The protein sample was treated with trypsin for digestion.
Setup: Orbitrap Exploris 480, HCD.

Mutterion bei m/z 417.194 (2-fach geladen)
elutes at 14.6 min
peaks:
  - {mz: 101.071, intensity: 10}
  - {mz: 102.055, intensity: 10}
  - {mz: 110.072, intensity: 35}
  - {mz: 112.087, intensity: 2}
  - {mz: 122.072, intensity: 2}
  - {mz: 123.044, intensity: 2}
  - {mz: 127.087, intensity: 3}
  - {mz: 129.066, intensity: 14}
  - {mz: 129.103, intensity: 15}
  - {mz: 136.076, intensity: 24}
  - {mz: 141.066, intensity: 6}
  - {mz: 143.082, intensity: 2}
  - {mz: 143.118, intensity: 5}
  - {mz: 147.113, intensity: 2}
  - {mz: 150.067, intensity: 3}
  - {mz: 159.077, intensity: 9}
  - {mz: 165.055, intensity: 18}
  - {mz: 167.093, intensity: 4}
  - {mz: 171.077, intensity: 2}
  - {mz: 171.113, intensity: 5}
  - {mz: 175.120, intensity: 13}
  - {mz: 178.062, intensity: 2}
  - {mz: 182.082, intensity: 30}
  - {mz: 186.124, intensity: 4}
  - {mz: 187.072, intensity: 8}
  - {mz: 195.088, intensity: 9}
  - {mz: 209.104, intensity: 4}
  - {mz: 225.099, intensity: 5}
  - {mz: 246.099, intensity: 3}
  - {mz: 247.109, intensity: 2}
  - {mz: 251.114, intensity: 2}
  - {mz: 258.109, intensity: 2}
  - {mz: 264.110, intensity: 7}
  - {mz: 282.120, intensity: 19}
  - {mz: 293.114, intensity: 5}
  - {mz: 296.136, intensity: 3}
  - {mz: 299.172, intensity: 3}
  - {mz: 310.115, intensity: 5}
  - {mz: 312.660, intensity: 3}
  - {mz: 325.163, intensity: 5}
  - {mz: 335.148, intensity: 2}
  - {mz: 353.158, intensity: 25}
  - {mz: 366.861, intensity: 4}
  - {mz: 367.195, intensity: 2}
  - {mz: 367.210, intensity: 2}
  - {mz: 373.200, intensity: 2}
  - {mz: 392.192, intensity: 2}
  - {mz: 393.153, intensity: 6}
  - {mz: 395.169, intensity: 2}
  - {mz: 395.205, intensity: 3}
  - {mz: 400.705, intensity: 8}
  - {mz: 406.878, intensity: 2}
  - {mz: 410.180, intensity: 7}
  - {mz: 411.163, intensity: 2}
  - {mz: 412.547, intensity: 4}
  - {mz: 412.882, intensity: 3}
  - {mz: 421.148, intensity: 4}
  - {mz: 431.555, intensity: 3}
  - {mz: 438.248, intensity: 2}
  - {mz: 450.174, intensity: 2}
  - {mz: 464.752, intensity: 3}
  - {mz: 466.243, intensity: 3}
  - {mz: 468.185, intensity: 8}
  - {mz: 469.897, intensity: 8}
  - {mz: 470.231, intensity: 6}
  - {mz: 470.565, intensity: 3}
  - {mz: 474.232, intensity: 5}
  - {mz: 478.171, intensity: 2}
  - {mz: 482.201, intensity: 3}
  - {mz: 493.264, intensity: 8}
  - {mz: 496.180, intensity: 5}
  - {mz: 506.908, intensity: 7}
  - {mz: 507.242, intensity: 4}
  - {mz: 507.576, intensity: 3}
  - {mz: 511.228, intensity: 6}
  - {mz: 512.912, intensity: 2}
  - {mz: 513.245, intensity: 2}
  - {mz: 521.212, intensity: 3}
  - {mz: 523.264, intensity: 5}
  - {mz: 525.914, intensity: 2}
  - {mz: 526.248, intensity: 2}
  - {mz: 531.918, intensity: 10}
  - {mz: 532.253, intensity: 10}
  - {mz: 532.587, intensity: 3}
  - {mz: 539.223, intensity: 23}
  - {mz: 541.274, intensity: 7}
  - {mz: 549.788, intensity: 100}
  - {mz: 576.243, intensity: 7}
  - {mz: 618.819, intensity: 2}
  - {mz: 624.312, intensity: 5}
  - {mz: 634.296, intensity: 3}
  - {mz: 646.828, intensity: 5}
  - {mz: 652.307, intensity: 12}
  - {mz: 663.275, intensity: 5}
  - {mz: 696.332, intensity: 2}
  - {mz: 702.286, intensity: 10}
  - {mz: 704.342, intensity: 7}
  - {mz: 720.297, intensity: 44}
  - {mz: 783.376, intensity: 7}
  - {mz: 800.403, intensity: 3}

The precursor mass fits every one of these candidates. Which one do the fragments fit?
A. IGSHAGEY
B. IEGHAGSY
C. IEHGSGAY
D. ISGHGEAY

Candidate A, IGSHAGEY. Matched b and y ions: 9 for A, 3 for B, 3 for C and 5 for D.

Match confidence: 0.99
What each peak is:
| m/z | ion |
|---|---|
| 182.082 | y1 |
| 576.243 | y5 |
| 663.275 | y6 |
| 720.297 | y7 |
| 171.113 | b2 |
| 395.205 | b4 |
| 466.243 | b5 |
| 523.264 | b6 |
| 652.307 | b7 |
| 293.114 | y2-H2O |
| 702.286 | y7-H2O |
| 634.296 | b7-H2O |
| 143.118 | a2 |
| 367.210 | a4 |
| 438.248 | a5 |
| 624.312 | a7 |
| 258.109 | internal AGE |
| 264.110 | internal GSH-H2O |
| 282.120 | internal GSH |
| 296.136 | internal SHA |
| 353.158 | internal GSHA |
| 395.169 | internal HAGE |
| 102.055 | imm E |
| 110.072 | imm H |
| 136.076 | imm Y |